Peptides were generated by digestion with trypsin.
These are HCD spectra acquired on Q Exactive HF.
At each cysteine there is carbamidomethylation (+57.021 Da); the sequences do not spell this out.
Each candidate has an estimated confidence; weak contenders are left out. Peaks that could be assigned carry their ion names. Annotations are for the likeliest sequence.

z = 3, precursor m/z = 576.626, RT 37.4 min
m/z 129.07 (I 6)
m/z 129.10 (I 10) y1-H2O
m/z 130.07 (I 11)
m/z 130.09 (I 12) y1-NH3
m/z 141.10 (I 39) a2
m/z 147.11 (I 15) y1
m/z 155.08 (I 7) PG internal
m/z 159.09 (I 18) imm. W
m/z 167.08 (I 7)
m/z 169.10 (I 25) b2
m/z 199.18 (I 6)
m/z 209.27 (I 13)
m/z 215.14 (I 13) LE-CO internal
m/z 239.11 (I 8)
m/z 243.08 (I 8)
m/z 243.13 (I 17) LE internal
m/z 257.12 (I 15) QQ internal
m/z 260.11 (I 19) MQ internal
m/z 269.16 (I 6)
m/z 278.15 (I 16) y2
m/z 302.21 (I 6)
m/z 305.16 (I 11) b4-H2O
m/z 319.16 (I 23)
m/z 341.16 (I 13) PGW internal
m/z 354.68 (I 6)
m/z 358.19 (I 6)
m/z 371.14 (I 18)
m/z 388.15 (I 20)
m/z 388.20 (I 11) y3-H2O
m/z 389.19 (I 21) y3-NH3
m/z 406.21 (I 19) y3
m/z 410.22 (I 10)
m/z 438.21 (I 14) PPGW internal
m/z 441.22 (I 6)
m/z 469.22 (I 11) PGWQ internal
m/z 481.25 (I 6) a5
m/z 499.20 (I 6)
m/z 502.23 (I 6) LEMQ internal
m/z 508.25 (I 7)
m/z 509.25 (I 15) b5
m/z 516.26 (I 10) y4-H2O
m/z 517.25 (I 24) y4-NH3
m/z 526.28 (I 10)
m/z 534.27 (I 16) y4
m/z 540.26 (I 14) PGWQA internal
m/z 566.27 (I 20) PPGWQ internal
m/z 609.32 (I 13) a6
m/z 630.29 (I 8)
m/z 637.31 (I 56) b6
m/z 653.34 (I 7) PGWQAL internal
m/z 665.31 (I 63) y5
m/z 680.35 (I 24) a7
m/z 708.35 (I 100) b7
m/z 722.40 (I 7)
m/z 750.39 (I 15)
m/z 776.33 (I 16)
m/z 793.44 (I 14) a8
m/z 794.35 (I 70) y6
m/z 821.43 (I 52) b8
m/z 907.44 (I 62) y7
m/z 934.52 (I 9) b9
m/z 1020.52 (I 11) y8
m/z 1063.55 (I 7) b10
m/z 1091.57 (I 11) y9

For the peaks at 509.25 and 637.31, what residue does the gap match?
Gap: 128.06 | Match: glutamine (Q) | Residue mass: 128.06

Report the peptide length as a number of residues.
Residues: 15.

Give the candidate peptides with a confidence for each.
1. APPGWQALLEMQQMK	98%

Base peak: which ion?
The ion b7 gives the peak at m/z 708.35; it corresponds to the first 7 residues (APPGWQA), charge 1+.

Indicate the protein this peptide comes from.
Fibrinogen alpha chain (A0A452RFM8, Ursus americanus), residues 244 to 258 (other genes whose proteins hold it: 2).

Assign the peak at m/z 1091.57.
m/z 1091.57 represents y9, namely the last 9 residues (ALLEMQQMK), charge 1+.

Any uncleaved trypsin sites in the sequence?
There are none.